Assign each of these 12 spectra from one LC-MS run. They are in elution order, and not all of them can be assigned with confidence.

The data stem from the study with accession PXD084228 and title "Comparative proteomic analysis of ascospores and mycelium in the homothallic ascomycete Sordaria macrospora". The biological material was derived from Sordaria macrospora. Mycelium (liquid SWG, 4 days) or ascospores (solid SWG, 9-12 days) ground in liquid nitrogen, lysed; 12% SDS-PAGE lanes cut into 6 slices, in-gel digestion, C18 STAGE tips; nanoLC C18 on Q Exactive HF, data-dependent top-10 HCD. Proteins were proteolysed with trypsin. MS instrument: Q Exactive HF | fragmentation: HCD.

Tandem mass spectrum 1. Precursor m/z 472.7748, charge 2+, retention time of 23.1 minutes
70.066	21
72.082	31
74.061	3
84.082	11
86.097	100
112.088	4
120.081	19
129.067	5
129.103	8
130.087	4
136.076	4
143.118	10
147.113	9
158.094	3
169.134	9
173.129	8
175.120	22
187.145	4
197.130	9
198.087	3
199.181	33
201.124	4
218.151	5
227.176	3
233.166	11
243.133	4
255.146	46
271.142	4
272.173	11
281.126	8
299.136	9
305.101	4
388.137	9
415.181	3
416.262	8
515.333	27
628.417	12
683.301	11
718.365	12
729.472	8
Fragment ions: nothing assigned
Proposed sequence: unidentified

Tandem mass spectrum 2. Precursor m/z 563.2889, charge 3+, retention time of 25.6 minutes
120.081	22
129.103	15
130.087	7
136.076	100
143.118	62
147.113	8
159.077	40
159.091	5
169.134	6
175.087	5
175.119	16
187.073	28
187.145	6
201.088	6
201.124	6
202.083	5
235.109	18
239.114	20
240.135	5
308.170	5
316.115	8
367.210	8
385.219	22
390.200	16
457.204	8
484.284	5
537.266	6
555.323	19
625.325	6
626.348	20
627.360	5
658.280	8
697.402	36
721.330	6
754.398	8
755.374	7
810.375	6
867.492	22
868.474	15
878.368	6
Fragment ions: nothing assigned
Proposed sequence: none found

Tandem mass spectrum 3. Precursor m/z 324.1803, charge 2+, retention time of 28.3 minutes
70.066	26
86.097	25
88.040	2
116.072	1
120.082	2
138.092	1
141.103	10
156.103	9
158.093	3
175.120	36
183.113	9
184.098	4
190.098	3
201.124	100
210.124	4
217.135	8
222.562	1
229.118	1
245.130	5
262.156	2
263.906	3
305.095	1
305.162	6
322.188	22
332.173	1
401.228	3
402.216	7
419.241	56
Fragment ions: nothing assigned
Proposed sequence: no peptide assigned

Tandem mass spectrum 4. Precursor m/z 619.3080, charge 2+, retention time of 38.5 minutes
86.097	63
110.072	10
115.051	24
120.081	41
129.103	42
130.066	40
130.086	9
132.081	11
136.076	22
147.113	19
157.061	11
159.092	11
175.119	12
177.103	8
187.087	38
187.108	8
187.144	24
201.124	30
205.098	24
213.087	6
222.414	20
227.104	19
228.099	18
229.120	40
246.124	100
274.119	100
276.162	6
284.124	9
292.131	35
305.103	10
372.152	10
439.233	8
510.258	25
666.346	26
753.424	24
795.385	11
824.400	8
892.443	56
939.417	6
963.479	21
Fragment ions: nothing assigned
Proposed sequence: no reliable match
Seems to contain ions of: SWAPEGVSFEK (2+), giving y1 147.113, b2 274.119, y4 510.258, y6 666.346, y7 795.385, y8 892.443, y9 963.479

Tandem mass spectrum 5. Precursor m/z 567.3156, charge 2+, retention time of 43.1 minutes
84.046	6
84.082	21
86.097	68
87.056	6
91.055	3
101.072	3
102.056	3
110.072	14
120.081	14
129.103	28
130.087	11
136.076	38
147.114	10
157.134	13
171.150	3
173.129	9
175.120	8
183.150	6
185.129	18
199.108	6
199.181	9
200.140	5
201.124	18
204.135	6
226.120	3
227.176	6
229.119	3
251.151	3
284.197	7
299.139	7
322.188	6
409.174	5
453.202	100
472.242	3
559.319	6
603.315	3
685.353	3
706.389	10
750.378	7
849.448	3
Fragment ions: nothing assigned
Proposed sequence: none found

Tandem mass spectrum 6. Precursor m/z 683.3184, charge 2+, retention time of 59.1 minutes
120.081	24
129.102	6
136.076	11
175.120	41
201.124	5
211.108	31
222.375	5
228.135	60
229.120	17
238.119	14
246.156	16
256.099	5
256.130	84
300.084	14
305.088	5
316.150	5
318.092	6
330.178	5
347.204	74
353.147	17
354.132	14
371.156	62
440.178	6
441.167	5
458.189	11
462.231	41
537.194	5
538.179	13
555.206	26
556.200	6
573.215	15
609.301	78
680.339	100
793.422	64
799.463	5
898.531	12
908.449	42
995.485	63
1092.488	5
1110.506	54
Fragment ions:
175.120 → y1
793.422 → y6
908.449 → y7
228.135 → b2
458.189 → b4
573.215 → b5
211.108 → b2-NH3
440.178 → b4-H2O
441.167 → b4-NH3
555.206 → b5-H2O
136.076 → imm(Y)
Proposed sequence: NIDDDKTPEYR
Estimated probability: 0.75

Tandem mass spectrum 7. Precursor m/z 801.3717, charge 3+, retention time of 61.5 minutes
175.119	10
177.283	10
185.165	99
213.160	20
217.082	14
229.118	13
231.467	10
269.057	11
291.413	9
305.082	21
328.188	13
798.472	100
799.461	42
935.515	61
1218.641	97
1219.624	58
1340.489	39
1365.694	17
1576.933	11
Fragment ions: nothing assigned
Proposed sequence: no confident match

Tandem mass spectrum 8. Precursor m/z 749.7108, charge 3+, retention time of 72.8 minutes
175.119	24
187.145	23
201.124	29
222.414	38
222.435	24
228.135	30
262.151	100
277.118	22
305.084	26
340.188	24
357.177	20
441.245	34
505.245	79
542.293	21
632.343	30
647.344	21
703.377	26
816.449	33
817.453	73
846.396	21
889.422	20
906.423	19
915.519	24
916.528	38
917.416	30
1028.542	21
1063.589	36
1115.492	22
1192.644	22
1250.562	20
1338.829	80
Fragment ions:
175.119 → y1
262.151 → y2
916.528 → y8
1063.589 → y9
1192.644 → y10
647.344 → y11^2
357.177 → b3
Proposed sequence: LENDLTHMTEFARQVISSR
Estimated probability: 0.70

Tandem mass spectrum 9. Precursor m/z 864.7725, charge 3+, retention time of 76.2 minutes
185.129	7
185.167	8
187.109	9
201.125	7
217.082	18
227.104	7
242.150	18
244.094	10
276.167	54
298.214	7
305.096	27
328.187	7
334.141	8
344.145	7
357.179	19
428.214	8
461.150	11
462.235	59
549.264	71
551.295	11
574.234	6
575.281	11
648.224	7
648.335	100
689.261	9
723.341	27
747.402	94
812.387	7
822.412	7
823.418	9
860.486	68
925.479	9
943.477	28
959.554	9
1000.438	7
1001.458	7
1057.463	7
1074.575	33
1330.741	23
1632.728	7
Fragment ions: nothing assigned
Proposed sequence: none found

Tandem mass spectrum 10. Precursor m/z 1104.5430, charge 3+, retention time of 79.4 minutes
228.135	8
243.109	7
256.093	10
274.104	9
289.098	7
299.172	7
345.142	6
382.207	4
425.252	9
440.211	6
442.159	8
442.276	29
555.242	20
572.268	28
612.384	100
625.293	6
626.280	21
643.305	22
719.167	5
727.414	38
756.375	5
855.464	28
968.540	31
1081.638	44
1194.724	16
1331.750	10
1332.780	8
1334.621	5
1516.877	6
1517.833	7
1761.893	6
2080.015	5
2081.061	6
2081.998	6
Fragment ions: nothing assigned
Proposed sequence: unassigned

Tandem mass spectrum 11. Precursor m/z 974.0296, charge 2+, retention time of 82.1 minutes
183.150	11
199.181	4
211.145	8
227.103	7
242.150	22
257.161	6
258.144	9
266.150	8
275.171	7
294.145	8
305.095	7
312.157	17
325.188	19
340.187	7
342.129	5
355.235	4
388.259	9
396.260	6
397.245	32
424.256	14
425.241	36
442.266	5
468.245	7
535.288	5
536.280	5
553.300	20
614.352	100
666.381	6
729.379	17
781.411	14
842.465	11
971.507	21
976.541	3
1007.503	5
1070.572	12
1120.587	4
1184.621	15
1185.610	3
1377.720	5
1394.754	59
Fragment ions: nothing assigned
Proposed sequence: unassigned

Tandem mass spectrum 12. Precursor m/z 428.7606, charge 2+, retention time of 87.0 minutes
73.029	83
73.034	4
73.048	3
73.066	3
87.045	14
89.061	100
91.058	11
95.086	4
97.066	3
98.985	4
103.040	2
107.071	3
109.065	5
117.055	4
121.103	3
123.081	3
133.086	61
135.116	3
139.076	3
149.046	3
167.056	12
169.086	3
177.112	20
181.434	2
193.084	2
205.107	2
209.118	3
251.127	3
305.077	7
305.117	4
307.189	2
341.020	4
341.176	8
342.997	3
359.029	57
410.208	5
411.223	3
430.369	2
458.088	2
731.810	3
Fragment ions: nothing assigned
Proposed sequence: no reliable match